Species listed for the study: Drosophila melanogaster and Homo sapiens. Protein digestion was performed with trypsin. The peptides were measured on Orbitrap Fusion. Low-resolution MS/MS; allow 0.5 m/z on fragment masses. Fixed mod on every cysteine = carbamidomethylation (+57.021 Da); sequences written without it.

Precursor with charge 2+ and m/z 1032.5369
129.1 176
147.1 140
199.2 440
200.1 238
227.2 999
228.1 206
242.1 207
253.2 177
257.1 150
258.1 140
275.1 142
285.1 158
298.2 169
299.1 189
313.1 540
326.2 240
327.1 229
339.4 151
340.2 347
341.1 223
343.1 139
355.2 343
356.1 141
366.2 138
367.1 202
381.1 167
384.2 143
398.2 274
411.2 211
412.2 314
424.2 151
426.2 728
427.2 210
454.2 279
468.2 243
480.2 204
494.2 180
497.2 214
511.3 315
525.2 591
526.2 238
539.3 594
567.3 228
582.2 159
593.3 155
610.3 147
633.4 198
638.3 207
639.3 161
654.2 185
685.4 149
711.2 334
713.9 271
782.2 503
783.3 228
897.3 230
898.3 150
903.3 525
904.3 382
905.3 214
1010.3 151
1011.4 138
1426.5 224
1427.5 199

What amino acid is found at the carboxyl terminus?
Lysine, K.

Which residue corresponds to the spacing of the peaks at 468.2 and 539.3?
Difference 71.1, in line with alanine (A) (residue mass 71.0).

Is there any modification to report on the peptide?
No modification to report.

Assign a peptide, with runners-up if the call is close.
ILLAGAVGPFDLDAGSYEQK
How sure: very high, 99%

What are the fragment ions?
147.1: y1
199.2: a2
227.2: b2
257.1: y2-18
275.1: y2
340.2: b3
411.2: b4
468.2: b5
511.3: a6
539.3: b6
567.3: y4
610.3: a7
638.3: b7
654.2: y5
685.4: y12(2+)
711.2: y6
713.9: y13(2+)
782.2: y7
783.3: y7 13C
897.3: y8
898.3: y8 13C
1010.3: y9
1426.5: y13
1427.5: y13 13C